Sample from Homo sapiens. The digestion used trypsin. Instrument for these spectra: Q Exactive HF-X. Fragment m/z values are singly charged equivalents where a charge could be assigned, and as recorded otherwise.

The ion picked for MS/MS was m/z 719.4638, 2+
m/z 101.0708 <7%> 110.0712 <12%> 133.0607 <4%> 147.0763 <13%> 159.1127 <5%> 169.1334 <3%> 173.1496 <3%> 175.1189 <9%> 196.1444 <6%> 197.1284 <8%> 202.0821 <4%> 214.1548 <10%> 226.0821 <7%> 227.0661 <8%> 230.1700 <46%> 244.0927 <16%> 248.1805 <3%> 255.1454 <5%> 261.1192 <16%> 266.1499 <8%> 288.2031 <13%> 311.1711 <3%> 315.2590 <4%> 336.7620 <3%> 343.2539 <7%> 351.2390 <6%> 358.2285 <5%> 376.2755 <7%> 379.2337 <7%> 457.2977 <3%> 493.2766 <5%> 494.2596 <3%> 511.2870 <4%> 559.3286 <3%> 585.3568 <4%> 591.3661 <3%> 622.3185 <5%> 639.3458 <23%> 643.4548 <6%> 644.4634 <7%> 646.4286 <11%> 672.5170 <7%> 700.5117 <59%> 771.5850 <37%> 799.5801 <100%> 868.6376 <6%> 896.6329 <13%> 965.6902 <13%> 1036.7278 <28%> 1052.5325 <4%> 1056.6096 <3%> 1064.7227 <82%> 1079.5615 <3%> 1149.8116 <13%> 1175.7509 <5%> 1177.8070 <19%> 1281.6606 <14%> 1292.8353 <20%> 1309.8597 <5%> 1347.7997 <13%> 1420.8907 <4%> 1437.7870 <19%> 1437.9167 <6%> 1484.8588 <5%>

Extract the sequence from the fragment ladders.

Precursor m/z 719.4638 at 2+ works out to 1436.913 Da neutral mass.

y ladder (C-terminus first), start = water + proton (19.018):
y1 147.0763: +128.0585 = Q
y2 261.1192: +114.0429 = N
y? 639.3458: +378.2266 = a stretch that the mass alone does not identify
Interval from the last y ion to the full peptide (MH+): 798.57 = a stretch that the mass alone does not identify

b ions, from the N-terminus, starting at a proton (1.007):
b1 343.2539: +342.2466 = L/I with the terminal +229.16
b2 700.5117: +357.2578 = K(+229.16)
b3 799.5801: +99.0684 = V
b4 896.6329: +97.0528 = P
b6 1064.7227: +168.0898 = a gap, perhaps A + P
b7 1177.8070: +113.0843 = L/I
Beyond the last b ion, up to the whole peptide (MH+, less water): 242.10 = a gap, perhaps N + Q

Sequence with mass gaps: (+229.16)-LK(+229.16)VP(168.0898 Da)LNQ. Each L may be isoleucine.

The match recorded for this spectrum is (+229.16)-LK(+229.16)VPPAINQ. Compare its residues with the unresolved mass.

PA accounts for the 168.0898 gap (calc. 168.090).
Calculated mass 1436.912 Da; observed 1436.913 Da.

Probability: 99%
Marked peaks: 147.0763 = y1; 261.1192 = y2; 639.3458 = y6; 343.2539 = b1; 700.5117 = b2; 799.5801 = b3; 896.6329 = b4; 1064.7227 = b6; 1177.8070 = b7; 646.4286 = b8²⁺; 244.0927 = y2-NH3; 622.3185 = y6-NH3; 315.2590 = a1; 672.5170 = a2; 771.5850 = a3; 868.6376 = a4; 1036.7278 = a6; 1149.8116 = a7; 1437.9167 = precursor; 169.1334 = internal VP-CO; 197.1284 = internal VP; 266.1499 = internal PPA; 379.2337 = internal PPAI; 493.2766 = internal PPAIN; 101.0708 = imm(Q); 230.1700 = cleaved tag